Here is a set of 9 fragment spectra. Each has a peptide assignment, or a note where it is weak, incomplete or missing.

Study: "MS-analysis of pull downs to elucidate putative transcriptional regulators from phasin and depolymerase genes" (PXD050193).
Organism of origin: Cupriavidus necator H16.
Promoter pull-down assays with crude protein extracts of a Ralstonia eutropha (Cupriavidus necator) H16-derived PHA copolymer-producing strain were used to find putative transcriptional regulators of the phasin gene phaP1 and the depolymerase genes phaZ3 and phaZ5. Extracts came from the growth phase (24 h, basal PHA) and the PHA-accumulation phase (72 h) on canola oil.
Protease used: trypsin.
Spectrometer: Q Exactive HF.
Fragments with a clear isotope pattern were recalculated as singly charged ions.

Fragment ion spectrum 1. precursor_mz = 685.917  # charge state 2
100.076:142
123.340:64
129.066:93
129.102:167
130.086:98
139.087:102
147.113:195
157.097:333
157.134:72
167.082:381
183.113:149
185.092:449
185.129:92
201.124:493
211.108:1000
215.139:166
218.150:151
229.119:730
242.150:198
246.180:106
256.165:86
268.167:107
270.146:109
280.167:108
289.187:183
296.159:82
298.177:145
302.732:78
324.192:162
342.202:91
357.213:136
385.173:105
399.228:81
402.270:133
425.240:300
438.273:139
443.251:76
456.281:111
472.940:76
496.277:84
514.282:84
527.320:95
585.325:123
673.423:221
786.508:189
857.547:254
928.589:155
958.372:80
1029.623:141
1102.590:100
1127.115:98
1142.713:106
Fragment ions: b2-H2O 211.108 | b2 229.119 | a2 201.124 | b4-H2O 425.240 | y9 857.547 | y7 673.423 | y1 147.113 | y8 786.508 | y3 289.187 | y1-H2O 129.102 | TL internal 215.139 | b3-H2O 324.192 | y10 928.589 | y2 218.150 | a1 100.076 | y11 1029.623 | LTAA internal 357.213 | y4 402.270 | b6 585.325 | y10-NH3++ 456.281 | y12 1142.713 | y1-NH3 130.086 | AI internal 185.129 | b3 342.202 | AAI internal 256.165 | b5-H2O 496.277 | b5 514.282 | b4 443.251 | AI-CO internal 157.134
Likeliest peptide: [Delta:H(2)C(2)]-TTLTAAIATVLAAK
Confidence: 85%
Lower-ranked matches: none of these [15%]
PTMs: an acetaldehyde adduct on the N-terminus
Backbone bonds with an ion: 10 of 13
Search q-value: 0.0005

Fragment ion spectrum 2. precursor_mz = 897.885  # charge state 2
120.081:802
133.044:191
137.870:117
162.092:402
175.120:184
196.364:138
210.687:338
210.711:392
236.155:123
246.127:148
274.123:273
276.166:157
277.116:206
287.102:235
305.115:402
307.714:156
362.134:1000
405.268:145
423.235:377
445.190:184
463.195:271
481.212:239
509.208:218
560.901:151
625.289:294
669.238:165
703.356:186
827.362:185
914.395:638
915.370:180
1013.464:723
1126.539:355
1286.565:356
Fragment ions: b3 362.134 | immonium F 120.081 | y9 1013.464 | y8 914.395 | a1 162.092 | b2 305.115 | y3 423.235 | y11 1286.565 | y10 1126.539 | y5 625.289 | C[Carbamidomethyl]I internal 274.123 | a4 481.212 | b2-H2O 287.102 | b4 509.208 | a2 277.116 | immonium C(cam) 133.044 | y7 827.362 | y1 175.120 | b5 669.238 | y2 276.166 | C[Carbamidomethyl]I-CO internal 246.127
Likeliest peptide: [Acetyl]-FDGFC[Carbamidomethyl]IVSSDSDFTR
Confidence: 90%
Lower-ranked matches: nothing close
PTMs: acetylation on the N-terminus and carbamidomethylation on C5
Elemental formula: C78H111N19O28S
Backbone bonds with an ion: 11 of 14
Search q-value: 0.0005

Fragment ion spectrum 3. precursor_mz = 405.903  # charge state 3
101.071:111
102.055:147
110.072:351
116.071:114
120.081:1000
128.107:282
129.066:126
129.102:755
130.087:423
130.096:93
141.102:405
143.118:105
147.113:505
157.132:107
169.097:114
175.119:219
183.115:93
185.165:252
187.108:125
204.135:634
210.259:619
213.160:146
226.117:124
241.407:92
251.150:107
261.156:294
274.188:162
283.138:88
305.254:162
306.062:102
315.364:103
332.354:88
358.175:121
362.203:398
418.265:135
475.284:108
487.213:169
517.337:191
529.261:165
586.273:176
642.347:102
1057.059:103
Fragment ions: y1-H2O 129.102 | y2 204.135 | y1 147.113 | y1-NH3 130.087 | y5 517.337 | b5 586.273 | b4 487.213 | immonium E 102.055 | y4 418.265 | y2-NH3 187.108 | b2-NH3 226.117 | b3 358.175
Likeliest peptide: [Carbamidomethyl]-KGDEVIVLTGK
Confidence: 55%
Lower-ranked matches: K[Carbamidomethyl]GDEVIVLTGK [10%]; KGD[Carbamidomethyl]EVIVLTGK [5%]; none of these [30%]

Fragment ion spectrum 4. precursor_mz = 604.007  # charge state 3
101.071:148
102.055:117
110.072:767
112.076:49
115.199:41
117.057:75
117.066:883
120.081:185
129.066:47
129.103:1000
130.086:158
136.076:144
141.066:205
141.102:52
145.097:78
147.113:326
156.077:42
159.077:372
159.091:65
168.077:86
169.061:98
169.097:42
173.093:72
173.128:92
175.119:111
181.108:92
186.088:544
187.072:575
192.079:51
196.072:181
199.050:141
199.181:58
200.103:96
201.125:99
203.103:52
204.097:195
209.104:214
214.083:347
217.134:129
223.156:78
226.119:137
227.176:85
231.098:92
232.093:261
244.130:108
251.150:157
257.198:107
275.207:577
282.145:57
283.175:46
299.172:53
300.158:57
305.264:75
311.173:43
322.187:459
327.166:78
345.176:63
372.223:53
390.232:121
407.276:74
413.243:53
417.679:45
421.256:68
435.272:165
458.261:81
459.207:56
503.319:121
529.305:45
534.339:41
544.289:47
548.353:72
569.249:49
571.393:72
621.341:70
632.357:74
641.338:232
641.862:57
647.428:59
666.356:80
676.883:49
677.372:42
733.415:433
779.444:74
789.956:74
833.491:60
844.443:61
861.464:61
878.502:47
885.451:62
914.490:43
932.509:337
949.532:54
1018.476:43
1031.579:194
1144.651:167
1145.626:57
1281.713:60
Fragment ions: y1-H2O 129.103 | a1 117.066 | immonium H 110.072 | y2 275.207 | LAH internal 322.187 | y6 733.415 | b2-H2O 214.083 | y8 932.509 | y1 147.113 | b2 232.093 | AH internal 209.104 | a2 204.097 | y9 1031.579 | y10 1144.651 | LLAH internal 435.272 | y1-NH3 130.086 | HL internal 251.150 | immonium Q 101.071 | y4 503.319 | y3 390.232 | immonium E 102.055 | DK internal 244.130 | y2-H2O 257.198 | SL internal 201.125 | AQ internal 200.103 | SL-CO internal 173.128 | AH-CO internal 181.108 | TE internal 231.098 | LL internal 227.176 | b4 458.261 | b6 666.356 | HL-CO internal 223.156 | b3-H2O 327.166 | b7 779.444 | y5 632.357 | y14++ 789.956 | AHLV internal 421.256 | b3 345.176 | y7 861.464 | y7-NH3 844.443 | y15++ 833.491 | y11 1281.713 | LL-CO internal 199.181 | TELD internal 459.207 | b9 949.532 | VAQ internal 299.172 | y3-H2O 372.223 | TE-CO internal 203.103 | y12++ 676.883 | b8 878.502 | b5 529.305 | y8-H2O 914.490
Likeliest peptide: [Carbamidomethyl]-SSLLAHLVAQTELDKK
Confidence: 85%
Lower-ranked matches: none of these [15%]
PTMs: carbamidomethylation on the N-terminus
Elemental formula: C79H136N22O26
Backbone bonds with an ion: 15 of 15
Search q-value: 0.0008

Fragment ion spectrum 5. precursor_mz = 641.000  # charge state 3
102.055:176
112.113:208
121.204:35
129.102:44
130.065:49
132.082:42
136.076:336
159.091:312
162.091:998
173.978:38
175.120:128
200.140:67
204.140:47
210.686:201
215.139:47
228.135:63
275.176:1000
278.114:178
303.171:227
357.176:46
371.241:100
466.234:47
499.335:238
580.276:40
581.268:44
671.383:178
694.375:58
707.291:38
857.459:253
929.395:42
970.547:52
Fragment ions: a2 275.176 | immonium Y 136.076 | immonium W 159.091 | y7 857.459 | y4 499.335 | b2 303.171 | a1 112.113 | y6 671.383 | YN internal 278.114 | immonium E 102.055 | y1 175.120 | y3 371.241 | NL-CO internal 200.140 | NL internal 228.135 | y8 970.547 | b3 466.234 | NLE internal 357.176 | b4 580.276
Likeliest peptide: [Delta:H(2)C(2)]-LYYNLEEIWGDKPVR
Confidence: 85%
Lower-ranked matches: none of these [15%]
PTMs: an acetaldehyde adduct on the N-terminus
Backbone bonds with an ion: 9 of 14
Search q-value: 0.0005

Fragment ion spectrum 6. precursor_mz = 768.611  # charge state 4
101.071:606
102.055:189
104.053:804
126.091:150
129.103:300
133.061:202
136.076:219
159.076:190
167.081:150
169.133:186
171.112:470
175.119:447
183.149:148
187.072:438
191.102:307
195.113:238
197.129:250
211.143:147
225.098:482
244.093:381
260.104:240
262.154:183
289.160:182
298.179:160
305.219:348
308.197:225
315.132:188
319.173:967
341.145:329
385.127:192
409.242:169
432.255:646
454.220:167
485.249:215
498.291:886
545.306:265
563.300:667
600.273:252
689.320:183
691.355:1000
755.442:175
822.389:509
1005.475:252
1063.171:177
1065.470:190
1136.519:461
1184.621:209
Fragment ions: y6 691.355 | y3 319.173 | immonium M 104.053 | y5 563.300 | y4 432.255 | immonium Q 101.071 | y7 822.389 | b1 171.112 | y10 1136.519 | y1 175.119 | AD internal 187.072 | QD internal 244.093 | b4 600.273 | QM internal 260.104 | immonium Y 136.076 | b3 485.249 | AD-CO internal 159.076 | y9 1065.470 | immonium E 102.055 | ADQ internal 315.132 | y2 262.154
Likeliest peptide: [Acetyl]-KWQDQSGQDKYSTEIVADQMQMLGSR
Confidence: 40%
Lower-ranked matches: none of these [60%]

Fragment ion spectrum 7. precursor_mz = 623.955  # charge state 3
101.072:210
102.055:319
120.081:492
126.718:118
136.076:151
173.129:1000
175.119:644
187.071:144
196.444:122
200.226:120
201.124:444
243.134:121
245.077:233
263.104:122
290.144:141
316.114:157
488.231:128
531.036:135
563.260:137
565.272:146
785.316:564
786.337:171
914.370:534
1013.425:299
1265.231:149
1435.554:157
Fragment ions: a2 173.129 | y1 175.119 | y6 785.316 | y7 914.370 | immonium F 120.081 | b2 201.124 | immonium E 102.055 | y8 1013.425 | DE internal 245.077 | immonium Q 101.072 | ADE internal 316.114 | y4 565.272 | AD internal 187.071 | y2 290.144 | FD internal 263.104 | EL internal 243.134
Likeliest peptide: SLADELEVVEGM[Dioxidation]QFDR
Confidence: 40%
Lower-ranked matches: none of these [60%]

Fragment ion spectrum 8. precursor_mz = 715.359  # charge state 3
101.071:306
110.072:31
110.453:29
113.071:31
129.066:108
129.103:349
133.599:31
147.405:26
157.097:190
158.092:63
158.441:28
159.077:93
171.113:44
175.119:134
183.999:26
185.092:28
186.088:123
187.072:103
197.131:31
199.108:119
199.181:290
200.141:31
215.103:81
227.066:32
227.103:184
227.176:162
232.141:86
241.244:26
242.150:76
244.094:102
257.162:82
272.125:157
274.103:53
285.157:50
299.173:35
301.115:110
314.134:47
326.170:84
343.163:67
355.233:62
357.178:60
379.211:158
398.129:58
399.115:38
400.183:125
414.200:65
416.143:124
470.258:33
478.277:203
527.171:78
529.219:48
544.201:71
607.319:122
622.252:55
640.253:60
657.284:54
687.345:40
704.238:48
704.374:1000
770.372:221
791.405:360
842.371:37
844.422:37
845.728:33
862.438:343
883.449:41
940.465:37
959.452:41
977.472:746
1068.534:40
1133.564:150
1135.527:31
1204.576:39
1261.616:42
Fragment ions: y6 704.374 | y9 977.472 | y7 791.405 | GV-CO internal 129.103 | y8 862.438 | immonium Q 101.071 | a2 199.181 | b7 770.372 | y4 478.277 | GV internal 157.097 | PE internal 227.103 | b2 227.176 | y3 379.211 | GVD internal 272.125 | y11 1133.564 | y1 175.119 | QDN[Deamidated]G internal 416.143 | GQ internal 186.088 | y5 607.319 | PE-CO internal 199.108 | N[Deamidated]GQ internal 301.115 | GA internal 129.066 | DA internal 187.072 | QD internal 244.094 | AS internal 159.077 | y2 232.141 | PEV internal 326.170 | VD internal 215.103 | LQ internal 242.150 | AGVD internal 343.163 | N[Deamidated]GQI internal 414.200 | y1-NH3 158.092 | b3 355.233 | LQD internal 357.178 | DAS internal 274.103 | GAGV internal 285.157 | SPE internal 314.134 | IG internal 171.113 | y13 1261.616 | b8 883.449 | y19++ 959.452 | b11 1068.534 | y6-NH3 687.345 | b9 940.465 | y8-H2O 844.422 | GQI internal 299.173 | b4 470.258 | SP internal 185.092
Likeliest peptide: LLQDN[Deamidated]GQIGAGVDASPEVFGR
Confidence: 90%
Lower-ranked matches: LLQDNGQ[Deamidated]IGAGVDASPEVFGR [5%]
PTMs: deamidation on N5
Elemental formula: C92H146N26O33
Backbone bonds with an ion: 17 of 20
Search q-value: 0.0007

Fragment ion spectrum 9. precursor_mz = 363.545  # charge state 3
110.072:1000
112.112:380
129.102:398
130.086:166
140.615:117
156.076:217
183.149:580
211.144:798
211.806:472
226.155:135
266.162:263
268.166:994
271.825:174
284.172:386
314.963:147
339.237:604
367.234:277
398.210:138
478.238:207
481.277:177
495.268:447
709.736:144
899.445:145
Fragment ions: immonium H 110.072 | b3 268.166 | b2 211.144 | a4 339.237 | a2 183.149 | y4 495.268 | y1-H2O 129.102 | y2 284.172 | a1 112.112 | b4 367.234 | y2-H2O 266.162 | y4-NH3 478.238 | b5 481.277 | y1-NH3 130.086 | y3 398.210
Likeliest peptide: [Delta:H(2)C(2)]-IAGVNIPNHK
Confidence: 90%
Lower-ranked matches: nothing close
PTMs: an acetaldehyde adduct on the N-terminus
Backbone bonds with an ion: 7 of 9
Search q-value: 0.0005